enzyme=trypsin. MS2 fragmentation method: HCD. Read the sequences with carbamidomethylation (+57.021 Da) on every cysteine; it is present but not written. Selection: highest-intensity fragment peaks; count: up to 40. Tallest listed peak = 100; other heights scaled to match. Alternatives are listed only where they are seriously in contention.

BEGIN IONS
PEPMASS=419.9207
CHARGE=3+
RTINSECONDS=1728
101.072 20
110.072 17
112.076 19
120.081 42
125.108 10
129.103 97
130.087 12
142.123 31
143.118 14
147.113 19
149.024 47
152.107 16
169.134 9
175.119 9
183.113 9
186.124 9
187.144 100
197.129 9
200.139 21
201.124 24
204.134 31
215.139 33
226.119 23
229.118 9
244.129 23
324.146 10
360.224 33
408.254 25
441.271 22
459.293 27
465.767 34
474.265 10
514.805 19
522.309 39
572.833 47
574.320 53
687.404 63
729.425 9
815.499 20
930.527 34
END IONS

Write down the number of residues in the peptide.
11 amino acid residues.

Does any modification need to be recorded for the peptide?
No.

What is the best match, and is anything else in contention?
LTLDKLDVRGK
Chance of being right: 90%

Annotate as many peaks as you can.
y1-H2O+	129.103
y1-NH3+	130.087
y1+	147.113
a2+	187.144
b2-H2O+	197.129
y2+	204.134
b2+	215.139
LD internal	229.118
y7++	408.254
y4+	459.293
y8++	465.767
y9++	522.309
y10++	572.833
y5+	574.320
y6+	687.404
y7+	815.499
y8+	930.527